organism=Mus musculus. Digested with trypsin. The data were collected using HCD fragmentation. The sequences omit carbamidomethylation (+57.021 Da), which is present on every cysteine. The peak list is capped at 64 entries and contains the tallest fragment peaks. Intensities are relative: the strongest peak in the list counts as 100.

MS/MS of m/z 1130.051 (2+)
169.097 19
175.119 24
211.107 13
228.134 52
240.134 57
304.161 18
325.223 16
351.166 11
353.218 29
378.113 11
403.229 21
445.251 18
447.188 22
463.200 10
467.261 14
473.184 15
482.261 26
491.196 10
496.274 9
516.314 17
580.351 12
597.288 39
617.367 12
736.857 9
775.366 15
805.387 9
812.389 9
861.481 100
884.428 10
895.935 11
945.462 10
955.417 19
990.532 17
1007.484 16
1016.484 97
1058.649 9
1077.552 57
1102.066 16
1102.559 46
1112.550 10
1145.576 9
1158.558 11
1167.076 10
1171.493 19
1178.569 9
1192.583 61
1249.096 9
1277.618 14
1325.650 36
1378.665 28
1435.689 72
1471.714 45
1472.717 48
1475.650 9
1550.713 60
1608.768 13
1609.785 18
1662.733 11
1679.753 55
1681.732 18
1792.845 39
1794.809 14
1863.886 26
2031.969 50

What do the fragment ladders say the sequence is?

Charge 2+ and m/z 1130.051 put the neutral mass of the precursor at 2258.087 Da.

Series: y; read from: C-terminus; start: water plus a proton (19.018):
y1 175.119: +156.101 = R
y2 304.161: +129.042 = E
y3 403.229: +99.068 = V
y4 516.314: +113.085 = L/I
y5 617.367: +101.053 = T
y7 861.481: +244.114 = a gap consistent with F + P, or L/I + M
y8 990.532: +129.051 = E
y9 1077.552: +87.020 = S
y10 1192.583: +115.031 = D
y11 1378.665: +186.082 = W
y12 1435.689: +57.024 = G
y13 1550.713: +115.024 = D
y14 1679.753: +129.040 = E
y15 1792.845: +113.092 = L/I
y16 1863.886: +71.041 = A
y18 2031.969: +168.083 = a gap consistent with A + P
Between the last y ion and the whole peptide (MH+): 227.13 = a gap consistent with A + R, or L/I + N, or Q + V

b-ion ladder, read starting at the N-terminus, from a single proton (1.007):
b2 228.134: +227.127 = a gap consistent with A + R, or L/I + N, or Q + V
b(n) 467.261: +239.127 = a stretch that the mass alone does not identify
b(n) 580.351: +113.090 = L/I

Sequence with mass gaps: [gap 227.127][gap 168.083]ALEDGWDSE[gap 244.114]TLVER. Each L may be isoleucine.

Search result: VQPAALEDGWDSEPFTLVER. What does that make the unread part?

- VQ: calculated 227.127, observed 227.127
- PA: calculated 168.090, observed 168.083
- PF: calculated 244.121, observed 244.114
Calculated mass 2258.086 Da; observed 2258.087 Da.

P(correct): 99%
Marked peaks: 169.10 PA internal; 175.12 y1; 211.11 b2-NH3; 228.13 b2; 240.13 PAA internal; 304.16 y2; 353.22 PAAL internal; 403.23 y3; 467.26 b5; 482.26 PAALE internal; 516.31 y4; 580.35 b6; 597.29 PAALED internal; 617.37 y5; 861.48 y7; 990.53 y8; 1007.48 y18-H2O++; 1016.48 y18++; 1077.55 y9; 1192.58 y10; 1378.67 y11; 1435.69 y12; 1550.71 y13; 1662.73 y14-NH3; 1679.75 y14; 1792.85 y15; 1863.89 y16; 2031.97 y18